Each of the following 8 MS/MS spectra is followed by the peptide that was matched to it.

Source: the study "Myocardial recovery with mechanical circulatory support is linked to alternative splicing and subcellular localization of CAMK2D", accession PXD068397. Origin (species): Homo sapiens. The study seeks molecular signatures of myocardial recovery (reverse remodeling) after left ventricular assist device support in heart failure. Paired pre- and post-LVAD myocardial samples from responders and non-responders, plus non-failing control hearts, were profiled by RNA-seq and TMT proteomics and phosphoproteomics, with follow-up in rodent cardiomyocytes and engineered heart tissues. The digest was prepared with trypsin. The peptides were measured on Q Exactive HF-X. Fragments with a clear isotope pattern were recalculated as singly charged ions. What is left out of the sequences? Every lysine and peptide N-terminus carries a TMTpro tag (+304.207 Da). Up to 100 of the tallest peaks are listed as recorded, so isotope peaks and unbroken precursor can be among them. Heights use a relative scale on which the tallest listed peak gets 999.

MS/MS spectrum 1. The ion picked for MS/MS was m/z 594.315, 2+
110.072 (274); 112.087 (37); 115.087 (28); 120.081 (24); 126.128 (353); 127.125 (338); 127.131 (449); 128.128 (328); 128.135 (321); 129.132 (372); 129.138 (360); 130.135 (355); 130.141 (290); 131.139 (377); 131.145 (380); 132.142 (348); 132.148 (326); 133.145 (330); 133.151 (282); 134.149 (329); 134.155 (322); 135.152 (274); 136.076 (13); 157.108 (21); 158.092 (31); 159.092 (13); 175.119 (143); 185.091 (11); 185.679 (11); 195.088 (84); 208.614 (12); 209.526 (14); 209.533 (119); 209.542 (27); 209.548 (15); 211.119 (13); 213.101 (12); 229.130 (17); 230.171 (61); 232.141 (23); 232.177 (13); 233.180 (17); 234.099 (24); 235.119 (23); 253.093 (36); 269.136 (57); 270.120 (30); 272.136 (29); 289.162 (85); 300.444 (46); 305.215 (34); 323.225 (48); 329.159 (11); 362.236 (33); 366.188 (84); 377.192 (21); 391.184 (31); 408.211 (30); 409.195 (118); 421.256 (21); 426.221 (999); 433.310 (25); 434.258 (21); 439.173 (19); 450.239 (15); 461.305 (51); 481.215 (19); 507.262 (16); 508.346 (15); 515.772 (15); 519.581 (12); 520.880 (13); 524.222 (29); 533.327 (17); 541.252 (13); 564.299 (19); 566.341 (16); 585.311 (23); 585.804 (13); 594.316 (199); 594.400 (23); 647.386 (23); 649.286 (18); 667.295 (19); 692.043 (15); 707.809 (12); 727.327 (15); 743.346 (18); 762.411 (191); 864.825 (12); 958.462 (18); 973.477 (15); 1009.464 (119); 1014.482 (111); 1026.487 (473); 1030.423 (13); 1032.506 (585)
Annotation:
* 175.119 = y1 +R
* 232.141 = y2 +G
* 289.162 = y3 +G
* 426.221 = y4 +H
* 541.252 = y5 +D
* 727.327 = y6 +W
* 362.236 = b1 +G
* 461.305 = b2 +V
* 647.386 = b3 +W
* 762.411 = b4 +D
* 450.239 = b5++ +H
* 507.262 = b7++ +GG
* 157.108 = y1-H2O
* 158.092 = y1-NH3
* 272.136 = y3-NH3
* 408.211 = y4-H2O
* 409.195 = y4-NH3
* 524.222 = y5-NH3
* 433.310 = a2
* 585.311 = precursor-H2O++
* 585.804 = precursor-NH3++
* 594.316 = precursor++
* 195.088 = int(HG)
* 253.093 = int(DH)
* 439.173 = int(WDH)
* 110.072 = imm H
* 112.087 = imm R-NH3
* 159.092 = imm W
* 305.215 = cleaved tag
* 126.128 = reporter
* 127.125 = reporter
* 127.131 = reporter
* 128.128 = reporter
* 128.135 = reporter
* 129.132 = reporter
* 129.138 = reporter
* 130.135 = reporter
* 130.141 = reporter
* 131.139 = reporter
* 131.145 = reporter
* 132.142 = reporter
* 132.148 = reporter
* 133.145 = reporter
* 133.151 = reporter
* 134.149 = reporter
* 134.155 = reporter
* 135.152 = reporter
Best match: GVWDHGGR [near certain]
Molecular formula: C46[13C]7H79N15[15N]2O14; Precursor neutral mass: 1186.615 Da

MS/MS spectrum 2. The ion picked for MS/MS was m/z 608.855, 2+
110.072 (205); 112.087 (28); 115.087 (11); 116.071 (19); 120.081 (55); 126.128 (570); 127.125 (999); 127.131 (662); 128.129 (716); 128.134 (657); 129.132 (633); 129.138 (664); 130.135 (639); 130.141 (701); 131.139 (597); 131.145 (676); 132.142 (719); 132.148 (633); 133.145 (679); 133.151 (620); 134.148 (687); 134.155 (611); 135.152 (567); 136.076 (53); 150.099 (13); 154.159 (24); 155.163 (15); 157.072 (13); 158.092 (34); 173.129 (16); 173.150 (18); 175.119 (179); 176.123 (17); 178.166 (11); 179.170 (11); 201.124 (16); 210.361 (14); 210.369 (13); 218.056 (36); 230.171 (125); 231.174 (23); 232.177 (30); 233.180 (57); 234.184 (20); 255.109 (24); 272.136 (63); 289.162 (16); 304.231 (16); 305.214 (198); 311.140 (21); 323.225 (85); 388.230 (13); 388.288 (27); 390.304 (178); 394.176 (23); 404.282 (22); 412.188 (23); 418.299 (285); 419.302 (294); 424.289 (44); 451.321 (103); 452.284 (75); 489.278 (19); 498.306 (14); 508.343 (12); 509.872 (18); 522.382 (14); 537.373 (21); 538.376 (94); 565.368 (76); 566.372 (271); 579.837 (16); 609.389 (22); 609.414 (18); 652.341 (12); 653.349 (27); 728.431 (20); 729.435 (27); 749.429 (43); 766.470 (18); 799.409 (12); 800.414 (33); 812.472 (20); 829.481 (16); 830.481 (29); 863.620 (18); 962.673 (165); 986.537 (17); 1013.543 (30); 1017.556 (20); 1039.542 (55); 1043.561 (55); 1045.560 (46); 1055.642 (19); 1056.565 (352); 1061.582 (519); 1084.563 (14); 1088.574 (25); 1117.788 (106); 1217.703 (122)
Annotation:
* 175.119 = y1 +R
* 289.162 = y2 +N
* 388.230 = y3 +V
* 489.278 = y4 +T
* 652.341 = y5 +Y
* 799.409 = y6 +F
* 418.299 = b1 +I
* 565.368 = b2 +F
* 728.431 = b3 +Y
* 829.481 = b4 +T
* 158.092 = y1-NH3
* 272.136 = y2-NH3
* 390.304 = a1
* 537.373 = a2
* 394.176 = int(FYT-H2O)
* 412.188 = int(FYT)
* 112.087 = imm R-NH3
* 120.081 = imm F
* 136.076 = imm Y
* 305.214 = cleaved tag
* 126.128 = reporter
* 127.125 = reporter
* 127.131 = reporter
* 128.129 = reporter
* 128.134 = reporter
* 129.132 = reporter
* 129.138 = reporter
* 130.135 = reporter
* 130.141 = reporter
* 131.139 = reporter
* 131.145 = reporter
* 132.142 = reporter
* 132.148 = reporter
* 133.145 = reporter
* 133.151 = reporter
* 134.148 = reporter
* 134.155 = reporter
* 135.152 = reporter
* 176.123 = y1 isotope
Best match: IFYTVNR [near certain]
Molecular formula: C51[13C]7H90N12[15N]2O14; Precursor neutral mass: 1215.695 Da

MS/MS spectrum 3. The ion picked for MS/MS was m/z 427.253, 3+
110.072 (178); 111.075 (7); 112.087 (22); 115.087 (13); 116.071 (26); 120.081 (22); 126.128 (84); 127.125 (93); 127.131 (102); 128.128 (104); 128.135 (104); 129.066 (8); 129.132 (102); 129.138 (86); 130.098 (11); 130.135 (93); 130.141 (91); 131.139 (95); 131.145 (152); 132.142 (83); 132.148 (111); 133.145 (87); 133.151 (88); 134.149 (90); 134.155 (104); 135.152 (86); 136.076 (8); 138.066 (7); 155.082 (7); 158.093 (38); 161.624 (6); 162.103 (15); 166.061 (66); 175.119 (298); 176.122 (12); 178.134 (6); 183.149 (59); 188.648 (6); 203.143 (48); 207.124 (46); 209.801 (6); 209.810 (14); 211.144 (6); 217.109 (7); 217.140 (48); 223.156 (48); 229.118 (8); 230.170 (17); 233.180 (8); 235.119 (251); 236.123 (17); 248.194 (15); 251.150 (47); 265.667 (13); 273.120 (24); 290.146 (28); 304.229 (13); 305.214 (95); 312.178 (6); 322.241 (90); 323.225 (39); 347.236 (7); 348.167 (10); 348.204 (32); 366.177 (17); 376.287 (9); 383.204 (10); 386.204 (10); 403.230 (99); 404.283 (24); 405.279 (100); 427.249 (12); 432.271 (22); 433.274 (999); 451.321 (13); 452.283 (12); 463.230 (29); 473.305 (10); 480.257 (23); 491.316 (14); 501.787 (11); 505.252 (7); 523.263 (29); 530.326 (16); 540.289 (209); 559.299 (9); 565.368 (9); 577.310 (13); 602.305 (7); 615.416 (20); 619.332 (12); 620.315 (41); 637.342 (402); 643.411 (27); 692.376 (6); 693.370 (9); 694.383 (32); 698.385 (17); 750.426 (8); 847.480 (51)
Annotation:
* 175.119 = y1 +R
* 290.146 = y2 +D
* 403.230 = y3 +I
* 540.289 = y4 +H
* 637.342 = y5 +P
* 750.426 = y6 +L
* 847.480 = y7 +P
* 433.274 = b1 +Q
* 530.326 = b2 +P
* 643.411 = b3 +L
* 158.093 = y1-NH3
* 273.120 = y2-NH3
* 386.204 = y3-NH3
* 523.263 = y4-NH3
* 619.332 = y5-H2O
* 620.315 = y5-NH3
* 405.279 = a1
* 615.416 = a3
* 183.149 = int(PL-CO)
* 207.124 = int(PH-CO)
* 211.144 = int(PL)
* 223.156 = int(HI-CO)
* 229.118 = int(ID)
* 235.119 = int(PH)
* 251.150 = int(HI)
* 348.204 = int(LPH)
* 366.177 = int(HID)
* 463.230 = int(PHID)
* 110.072 = imm H
* 112.087 = imm R-NH3
* 305.214 = cleaved tag
* 126.128 = reporter
* 127.125 = reporter
* 127.131 = reporter
* 128.128 = reporter
* 128.135 = reporter
* 129.132 = reporter
* 129.138 = reporter
* 130.135 = reporter
* 130.141 = reporter
* 131.139 = reporter
* 131.145 = reporter
* 132.142 = reporter
* 132.148 = reporter
* 133.145 = reporter
* 133.151 = reporter
* 134.149 = reporter
* 134.155 = reporter
* 135.152 = reporter
* 111.075 = imm H isotope
* 176.122 = y1 isotope
* 236.123 = int(PH) isotope
Best match: QPLPHIDR [near certain]
Molecular formula: C51[13C]7H95N15[15N]2O15; Precursor neutral mass: 1278.737 Da

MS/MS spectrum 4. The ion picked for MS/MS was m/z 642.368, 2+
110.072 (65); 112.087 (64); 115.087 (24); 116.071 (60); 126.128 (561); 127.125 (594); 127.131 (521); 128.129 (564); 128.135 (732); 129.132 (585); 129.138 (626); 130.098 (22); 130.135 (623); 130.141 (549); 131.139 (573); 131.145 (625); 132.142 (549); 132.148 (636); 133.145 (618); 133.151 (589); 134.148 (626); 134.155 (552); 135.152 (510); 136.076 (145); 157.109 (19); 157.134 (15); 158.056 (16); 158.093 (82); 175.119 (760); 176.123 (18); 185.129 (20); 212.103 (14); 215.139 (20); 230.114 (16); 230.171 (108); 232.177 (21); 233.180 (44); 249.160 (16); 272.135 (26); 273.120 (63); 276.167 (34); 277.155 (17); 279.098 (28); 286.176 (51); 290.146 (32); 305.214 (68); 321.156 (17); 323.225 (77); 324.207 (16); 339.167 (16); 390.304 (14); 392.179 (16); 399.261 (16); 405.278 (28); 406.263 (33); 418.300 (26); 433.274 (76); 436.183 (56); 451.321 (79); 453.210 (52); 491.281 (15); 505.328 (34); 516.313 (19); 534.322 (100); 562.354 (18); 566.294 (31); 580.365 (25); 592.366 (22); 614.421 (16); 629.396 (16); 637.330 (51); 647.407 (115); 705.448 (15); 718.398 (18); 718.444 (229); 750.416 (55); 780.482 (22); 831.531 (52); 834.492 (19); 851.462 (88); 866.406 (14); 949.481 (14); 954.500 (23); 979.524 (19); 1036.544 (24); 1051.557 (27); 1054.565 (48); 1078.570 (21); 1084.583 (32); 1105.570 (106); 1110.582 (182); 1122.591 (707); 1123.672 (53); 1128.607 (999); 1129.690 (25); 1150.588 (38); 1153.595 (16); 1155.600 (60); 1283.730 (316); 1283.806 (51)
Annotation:
* 175.119 = y1 +R
* 290.146 = y2 +D
* 453.210 = y3 +Y
* 566.294 = y4 +I
* 637.330 = y5 +A
* 750.416 = y6 +L
* 851.462 = y7 +T
* 433.274 = b1 +Q
* 534.322 = b2 +T
* 647.407 = b3 +L
* 718.444 = b4 +A
* 831.531 = b5 +I
* 157.109 = y1-H2O
* 158.093 = y1-NH3
* 272.135 = y2-H2O
* 273.120 = y2-NH3
* 436.183 = y3-NH3
* 516.313 = b2-H2O
* 629.396 = b3-H2O
* 405.278 = a1
* 1283.730 = precursor
* 286.176 = int(TLA)
* 399.261 = int(TLAI)
* 112.087 = imm R-NH3
* 136.076 = imm Y
* 305.214 = cleaved tag
* 126.128 = reporter
* 127.125 = reporter
* 127.131 = reporter
* 128.129 = reporter
* 128.135 = reporter
* 129.132 = reporter
* 129.138 = reporter
* 130.135 = reporter
* 130.141 = reporter
* 131.139 = reporter
* 131.145 = reporter
* 132.142 = reporter
* 132.148 = reporter
* 133.145 = reporter
* 133.151 = reporter
* 134.148 = reporter
* 134.155 = reporter
* 135.152 = reporter
* 176.123 = y1 isotope
Best match: QTLAIYDR [near certain]
Molecular formula: C51[13C]7H95N13[15N]2O17; Precursor neutral mass: 1282.721 Da

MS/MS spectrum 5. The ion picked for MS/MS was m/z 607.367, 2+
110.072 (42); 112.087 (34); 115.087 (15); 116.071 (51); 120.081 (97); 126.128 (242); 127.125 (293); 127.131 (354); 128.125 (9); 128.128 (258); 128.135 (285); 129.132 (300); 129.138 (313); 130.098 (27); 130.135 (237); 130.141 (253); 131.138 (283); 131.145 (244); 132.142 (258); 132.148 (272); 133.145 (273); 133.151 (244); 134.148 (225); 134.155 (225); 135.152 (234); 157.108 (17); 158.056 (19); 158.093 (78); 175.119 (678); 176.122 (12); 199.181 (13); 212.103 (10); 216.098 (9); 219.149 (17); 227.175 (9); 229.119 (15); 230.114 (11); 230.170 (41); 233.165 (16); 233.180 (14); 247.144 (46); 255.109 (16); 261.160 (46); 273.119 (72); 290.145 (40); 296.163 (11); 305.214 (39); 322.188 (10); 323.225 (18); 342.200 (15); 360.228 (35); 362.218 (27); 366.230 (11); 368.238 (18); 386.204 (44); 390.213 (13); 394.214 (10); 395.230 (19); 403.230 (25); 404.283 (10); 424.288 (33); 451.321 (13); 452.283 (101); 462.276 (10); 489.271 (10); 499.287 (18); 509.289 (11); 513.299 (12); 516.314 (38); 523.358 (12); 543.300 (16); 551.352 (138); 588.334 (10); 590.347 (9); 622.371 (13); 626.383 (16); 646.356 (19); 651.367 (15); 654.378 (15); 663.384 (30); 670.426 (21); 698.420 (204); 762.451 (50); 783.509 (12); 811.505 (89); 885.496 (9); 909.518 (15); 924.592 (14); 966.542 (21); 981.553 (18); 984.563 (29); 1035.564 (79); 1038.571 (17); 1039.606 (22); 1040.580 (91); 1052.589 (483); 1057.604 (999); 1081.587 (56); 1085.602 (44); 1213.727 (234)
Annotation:
* 175.119 = y1 +R
* 290.145 = y2 +D
* 403.230 = y3 +L
* 516.314 = y4 +L
* 663.384 = y5 +F
* 762.451 = y6 +V
* 452.283 = b1 +F
* 551.352 = b2 +V
* 698.420 = b3 +F
* 811.505 = b4 +L
* 924.592 = b5 +L
* 1039.606 = b6 +D
* 157.108 = y1-H2O
* 158.093 = y1-NH3
* 273.119 = y2-NH3
* 386.204 = y3-NH3
* 499.287 = y4-NH3
* 646.356 = y5-NH3
* 424.288 = a1
* 523.358 = a2
* 670.426 = a3
* 783.509 = a4
* 1213.727 = precursor
* 342.200 = int(LLD)
* 360.228 = int(VFL)
* 489.271 = int(FLLD)
* 112.087 = imm R-NH3
* 120.081 = imm F
* 305.214 = cleaved tag
* 126.128 = reporter
* 127.125 = reporter
* 127.131 = reporter
* 128.125 = reporter
* 128.128 = reporter
* 128.135 = reporter
* 129.132 = reporter
* 129.138 = reporter
* 130.135 = reporter
* 130.141 = reporter
* 131.138 = reporter
* 131.145 = reporter
* 132.142 = reporter
* 132.148 = reporter
* 133.145 = reporter
* 133.151 = reporter
* 134.148 = reporter
* 134.155 = reporter
* 135.152 = reporter
* 176.122 = y1 isotope
Best match: FVFLLDR [near certain]
Molecular formula: C53[13C]7H93N11[15N]2O13; Precursor neutral mass: 1212.719 Da

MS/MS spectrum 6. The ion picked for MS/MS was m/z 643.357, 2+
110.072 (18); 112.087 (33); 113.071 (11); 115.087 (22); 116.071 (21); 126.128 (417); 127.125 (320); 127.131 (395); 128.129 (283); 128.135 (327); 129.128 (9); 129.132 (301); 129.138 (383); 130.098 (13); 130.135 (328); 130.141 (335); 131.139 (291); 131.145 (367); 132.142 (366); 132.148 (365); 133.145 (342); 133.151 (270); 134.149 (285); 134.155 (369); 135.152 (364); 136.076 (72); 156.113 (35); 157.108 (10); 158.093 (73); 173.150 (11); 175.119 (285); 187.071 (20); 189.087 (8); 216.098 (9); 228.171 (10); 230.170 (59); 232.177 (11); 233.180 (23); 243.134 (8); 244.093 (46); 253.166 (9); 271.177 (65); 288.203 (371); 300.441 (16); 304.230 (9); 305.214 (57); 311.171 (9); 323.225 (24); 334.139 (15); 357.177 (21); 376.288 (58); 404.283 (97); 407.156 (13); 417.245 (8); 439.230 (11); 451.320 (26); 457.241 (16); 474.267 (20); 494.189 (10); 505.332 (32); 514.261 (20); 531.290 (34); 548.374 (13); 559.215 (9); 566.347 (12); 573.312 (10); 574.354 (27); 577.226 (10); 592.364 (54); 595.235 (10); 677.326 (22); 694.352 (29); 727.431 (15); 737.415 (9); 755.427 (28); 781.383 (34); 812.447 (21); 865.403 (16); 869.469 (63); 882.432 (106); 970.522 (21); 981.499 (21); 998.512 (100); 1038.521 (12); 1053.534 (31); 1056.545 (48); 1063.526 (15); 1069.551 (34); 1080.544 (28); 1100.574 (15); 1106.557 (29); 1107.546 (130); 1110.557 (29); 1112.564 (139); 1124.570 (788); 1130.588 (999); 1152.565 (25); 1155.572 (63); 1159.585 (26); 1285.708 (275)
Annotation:
* 175.119 = y1 +R
* 288.203 = y2 +L
* 417.245 = y3 +E
* 474.267 = y4 +G
* 531.290 = y5 +G
* 694.352 = y6 +Y
* 781.383 = y7 +S
* 882.432 = y8 +T
* 404.283 = b1 +V
* 505.332 = b2 +T
* 592.364 = b3 +S
* 755.427 = b4 +Y
* 812.447 = b5 +G
* 869.469 = b6 +G
* 998.512 = b7 +E
* 157.108 = y1-H2O
* 158.093 = y1-NH3
* 271.177 = y2-NH3
* 457.241 = y4-NH3
* 514.261 = y5-NH3
* 677.326 = y6-NH3
* 865.403 = y8-NH3
* 574.354 = b3-H2O
* 737.415 = b4-H2O
* 376.288 = a1
* 727.431 = a4
* 970.522 = a7
* 1285.708 = precursor
* 244.093 = int(GGE)
* 357.177 = int(GGEL)
* 407.156 = int(YGGE)
* 112.087 = imm R-NH3
* 136.076 = imm Y
* 305.214 = cleaved tag
* 126.128 = reporter
* 127.125 = reporter
* 127.131 = reporter
* 128.129 = reporter
* 128.135 = reporter
* 129.128 = reporter
* 129.132 = reporter
* 129.138 = reporter
* 130.135 = reporter
* 130.141 = reporter
* 131.139 = reporter
* 131.145 = reporter
* 132.142 = reporter
* 132.148 = reporter
* 133.145 = reporter
* 133.151 = reporter
* 134.149 = reporter
* 134.155 = reporter
* 135.152 = reporter
Best match: VTSYGGELR [near certain]
Molecular formula: C50[13C]7H93N13[15N]2O18; Precursor neutral mass: 1284.699 Da

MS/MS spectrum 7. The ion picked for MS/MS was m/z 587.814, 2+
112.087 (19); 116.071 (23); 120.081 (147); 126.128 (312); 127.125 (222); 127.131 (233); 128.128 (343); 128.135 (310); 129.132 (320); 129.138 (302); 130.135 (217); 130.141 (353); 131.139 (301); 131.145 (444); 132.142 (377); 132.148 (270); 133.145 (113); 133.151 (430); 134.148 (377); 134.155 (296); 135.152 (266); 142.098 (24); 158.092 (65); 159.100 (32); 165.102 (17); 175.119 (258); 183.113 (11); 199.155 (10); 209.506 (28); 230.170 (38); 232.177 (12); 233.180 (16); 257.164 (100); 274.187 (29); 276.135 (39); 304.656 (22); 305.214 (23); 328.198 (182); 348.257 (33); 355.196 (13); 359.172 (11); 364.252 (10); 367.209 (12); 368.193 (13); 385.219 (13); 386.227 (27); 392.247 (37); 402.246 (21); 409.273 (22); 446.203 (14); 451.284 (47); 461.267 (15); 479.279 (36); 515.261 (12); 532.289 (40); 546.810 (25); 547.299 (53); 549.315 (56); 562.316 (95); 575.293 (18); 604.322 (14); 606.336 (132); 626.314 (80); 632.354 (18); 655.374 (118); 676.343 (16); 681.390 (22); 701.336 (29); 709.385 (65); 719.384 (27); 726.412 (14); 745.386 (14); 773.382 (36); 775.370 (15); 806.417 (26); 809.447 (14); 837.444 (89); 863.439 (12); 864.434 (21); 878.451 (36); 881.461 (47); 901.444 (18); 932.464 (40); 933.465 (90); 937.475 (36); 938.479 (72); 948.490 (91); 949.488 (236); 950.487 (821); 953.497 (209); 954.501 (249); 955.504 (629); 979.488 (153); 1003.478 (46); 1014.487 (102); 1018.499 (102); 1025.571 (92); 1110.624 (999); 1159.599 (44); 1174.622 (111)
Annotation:
* 175.119 = y1 +R
* 274.187 = y2 +V
* 402.246 = y3 +Q
* 549.315 = y4 +F
* 392.247 = b1 +S
* 479.279 = b2 +S
* 626.314 = b3 +M(ox)
* 773.382 = b4 +F
* 901.444 = b5 +Q
* 158.092 = y1-NH3
* 257.164 = y2-NH3
* 385.219 = y3-NH3
* 532.289 = y4-NH3
* 632.354 = y5-CH4SO
* 719.384 = y6-CH4SO
* 461.267 = b2-H2O
* 562.316 = b3-CH4SO
* 709.385 = b4-CH4SO
* 837.444 = b5-CH4SO
* 364.252 = a1
* 451.284 = a2
* 745.386 = a4
* 1174.622 = precursor
* 112.087 = imm R-NH3
* 120.081 = imm F
* 305.214 = cleaved tag
* 126.128 = reporter
* 127.125 = reporter
* 127.131 = reporter
* 128.128 = reporter
* 128.135 = reporter
* 129.132 = reporter
* 129.138 = reporter
* 130.135 = reporter
* 130.141 = reporter
* 131.139 = reporter
* 131.145 = reporter
* 132.142 = reporter
* 132.148 = reporter
* 133.145 = reporter
* 133.151 = reporter
* 134.148 = reporter
* 134.155 = reporter
* 135.152 = reporter
Best match: SSM(ox)FQVR [near certain]
Molecular formula: C44[13C]7H84N12[15N]2O15S; Precursor neutral mass: 1173.613 Da

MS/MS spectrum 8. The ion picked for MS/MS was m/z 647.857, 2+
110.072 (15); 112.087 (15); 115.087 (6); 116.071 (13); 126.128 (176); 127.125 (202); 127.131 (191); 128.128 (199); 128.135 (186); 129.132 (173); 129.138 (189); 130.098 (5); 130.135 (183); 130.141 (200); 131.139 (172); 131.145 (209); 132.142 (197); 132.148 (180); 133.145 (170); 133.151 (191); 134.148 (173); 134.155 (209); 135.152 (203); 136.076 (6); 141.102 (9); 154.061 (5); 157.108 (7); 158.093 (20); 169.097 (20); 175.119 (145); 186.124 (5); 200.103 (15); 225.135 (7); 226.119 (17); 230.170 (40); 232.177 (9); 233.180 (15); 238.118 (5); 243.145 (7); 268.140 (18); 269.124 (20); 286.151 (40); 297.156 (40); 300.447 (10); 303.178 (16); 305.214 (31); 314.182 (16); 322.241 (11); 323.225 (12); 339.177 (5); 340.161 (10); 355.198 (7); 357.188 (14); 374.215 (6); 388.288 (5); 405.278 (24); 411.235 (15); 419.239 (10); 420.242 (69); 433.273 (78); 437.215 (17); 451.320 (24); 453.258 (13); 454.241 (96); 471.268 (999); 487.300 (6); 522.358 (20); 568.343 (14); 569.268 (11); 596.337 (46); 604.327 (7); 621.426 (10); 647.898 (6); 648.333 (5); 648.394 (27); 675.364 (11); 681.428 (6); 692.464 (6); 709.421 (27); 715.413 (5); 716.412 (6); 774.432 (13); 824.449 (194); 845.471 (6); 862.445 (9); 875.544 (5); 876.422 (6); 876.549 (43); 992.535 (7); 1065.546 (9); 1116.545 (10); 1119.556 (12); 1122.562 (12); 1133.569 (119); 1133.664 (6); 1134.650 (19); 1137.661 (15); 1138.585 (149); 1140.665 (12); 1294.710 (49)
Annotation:
* 175.119 = y1 +R
* 303.178 = y2 +Q
* 374.215 = y3 +A
* 471.268 = y4 +P
* 862.445 = y7 +YLD
* 433.273 = b1 +Q
* 596.337 = b2 +Y
* 709.421 = b3 +L
* 824.449 = b4 +D
* 992.535 = b6 +PA
* 157.108 = y1-H2O
* 158.093 = y1-NH3
* 286.151 = y2-NH3
* 357.188 = y3-NH3
* 453.258 = y4-H2O
* 454.241 = y4-NH3
* 569.268 = y5-NH3
* 405.278 = a1
* 568.343 = a2
* 681.428 = a3
* 1294.710 = precursor
* 141.102 = int(PA-CO)
* 169.097 = int(PA)
* 200.103 = int(AQ)
* 297.156 = int(PAQ)
* 112.087 = imm R-NH3
* 136.076 = imm Y
* 305.214 = cleaved tag
* 126.128 = reporter
* 127.125 = reporter
* 127.131 = reporter
* 128.128 = reporter
* 128.135 = reporter
* 129.132 = reporter
* 129.138 = reporter
* 130.135 = reporter
* 130.141 = reporter
* 131.139 = reporter
* 131.145 = reporter
* 132.142 = reporter
* 132.148 = reporter
* 133.145 = reporter
* 133.151 = reporter
* 134.148 = reporter
* 134.155 = reporter
* 135.152 = reporter
Best match: QYLDPAQR [near certain]
Molecular formula: C51[13C]7H92N14[15N]2O17; Precursor neutral mass: 1293.699 Da